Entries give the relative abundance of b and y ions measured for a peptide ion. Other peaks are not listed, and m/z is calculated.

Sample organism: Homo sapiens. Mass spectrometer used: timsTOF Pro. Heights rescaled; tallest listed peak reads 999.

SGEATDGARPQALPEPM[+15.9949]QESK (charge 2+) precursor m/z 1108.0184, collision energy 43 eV
345.14 [526] "b4"
689.27 [999] "b8"
735.33 [135] "y6"
845.37 [823] "b9"
961.43 [810] "y8"
1074.51 [149] "y9"
1141.52 [594] "b12"
1480.70 [648] "b15"

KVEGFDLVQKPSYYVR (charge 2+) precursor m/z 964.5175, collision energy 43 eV
414.23 [162] "b4"
437.25 [999] "y3"
561.30 [999] "b5"
600.31 [867] "y4"
676.33 [691] "b6"
784.40 [661] "y6"
789.41 [970] "b7"
888.48 [397] "b8"
912.49 [955] "y7"
1016.54 [500] "b9"
1040.55 [646] "y8"
1139.62 [632] "y9"
1144.64 [441] "b10"
1252.70 [162] "y10"
1514.80 [632] "y12"

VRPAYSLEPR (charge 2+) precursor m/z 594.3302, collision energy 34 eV
256.18 [999] "b2"
272.17 [591] "y2"
587.33 [365] "b5"
601.33 [226] "y5"
674.36 [182] "b6"
764.39 [669] "y6"
787.45 [113] "b7"
835.43 [443] "y7"
916.49 [756] "b8"
932.48 [400] "y8"